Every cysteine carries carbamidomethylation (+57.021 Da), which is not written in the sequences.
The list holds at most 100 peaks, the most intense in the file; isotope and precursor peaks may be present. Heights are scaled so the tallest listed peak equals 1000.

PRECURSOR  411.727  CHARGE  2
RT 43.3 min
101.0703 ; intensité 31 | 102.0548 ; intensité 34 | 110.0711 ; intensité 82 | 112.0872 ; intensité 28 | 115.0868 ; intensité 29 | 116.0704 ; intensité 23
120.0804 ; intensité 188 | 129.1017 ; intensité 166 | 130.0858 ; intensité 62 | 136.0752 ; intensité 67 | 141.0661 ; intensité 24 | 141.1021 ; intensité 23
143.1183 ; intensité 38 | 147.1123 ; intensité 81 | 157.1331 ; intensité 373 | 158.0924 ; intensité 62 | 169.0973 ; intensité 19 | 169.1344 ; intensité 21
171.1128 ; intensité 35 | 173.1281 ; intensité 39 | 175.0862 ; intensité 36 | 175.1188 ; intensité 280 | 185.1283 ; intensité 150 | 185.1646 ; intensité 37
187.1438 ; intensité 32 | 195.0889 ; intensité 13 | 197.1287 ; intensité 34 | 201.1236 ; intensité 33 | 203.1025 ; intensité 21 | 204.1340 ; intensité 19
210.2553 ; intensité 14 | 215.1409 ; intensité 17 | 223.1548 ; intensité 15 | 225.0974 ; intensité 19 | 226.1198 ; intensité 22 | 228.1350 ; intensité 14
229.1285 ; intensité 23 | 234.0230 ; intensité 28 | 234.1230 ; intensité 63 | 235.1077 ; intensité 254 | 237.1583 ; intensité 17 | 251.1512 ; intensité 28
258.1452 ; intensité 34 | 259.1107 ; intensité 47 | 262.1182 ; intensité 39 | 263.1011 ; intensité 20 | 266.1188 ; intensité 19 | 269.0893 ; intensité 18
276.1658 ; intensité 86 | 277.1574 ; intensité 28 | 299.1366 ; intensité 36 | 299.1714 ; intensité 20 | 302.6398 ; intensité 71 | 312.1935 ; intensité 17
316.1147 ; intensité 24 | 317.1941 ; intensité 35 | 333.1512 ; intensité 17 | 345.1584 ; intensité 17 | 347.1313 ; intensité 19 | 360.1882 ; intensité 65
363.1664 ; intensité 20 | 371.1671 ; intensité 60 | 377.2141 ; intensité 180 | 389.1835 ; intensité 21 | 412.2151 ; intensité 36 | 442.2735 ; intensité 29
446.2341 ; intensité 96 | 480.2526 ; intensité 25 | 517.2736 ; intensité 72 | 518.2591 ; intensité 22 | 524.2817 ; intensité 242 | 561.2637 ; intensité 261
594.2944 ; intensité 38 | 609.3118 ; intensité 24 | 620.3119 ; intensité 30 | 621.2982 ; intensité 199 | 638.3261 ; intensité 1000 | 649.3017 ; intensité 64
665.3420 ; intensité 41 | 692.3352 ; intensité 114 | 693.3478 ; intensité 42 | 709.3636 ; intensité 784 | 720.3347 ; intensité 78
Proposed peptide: LANFTTR, very strong, 99%
Chemical formula: C36H59N11O11 | Share of listed intensity explained: 59% | Protein: CFA20 domain-containing protein (g.34570, A0A1B6FGM5) | Location: 136-142 | Measured neutral mass: 821.439 Da | Cleavage: one end was not made by the enzyme
Peak identities:
ion	m/z
Imm-R-NH3	112.0872
Imm-F	120.0804
a2	157.1331
y1-NH3	158.0924
y1	175.1188
b2	185.1283
int. TT	203.1025
int. NF-CO	234.1230
int. NF	262.1182
y2	276.1658
b3	299.1714
int. NFT-H2O	345.1584
y3-NH3	360.1882
int. NFT	363.1664
y3	377.2141
y4	524.2817
y5-H2O	620.3119
y5-NH3	621.2982
y5	638.3261
y6-NH3	692.3352
y6	709.3636

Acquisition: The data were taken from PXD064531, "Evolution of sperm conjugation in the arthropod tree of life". Recorded for this sample: organism: Cuerna striata; material: spermatostyles (pooled from several males); extract: SDS-PAGE gel slice, in-gel tryptic digest; fraction: gel slice 3. Digestion: trypsin. Acquisition was done on Orbitrap Fusion Lumos.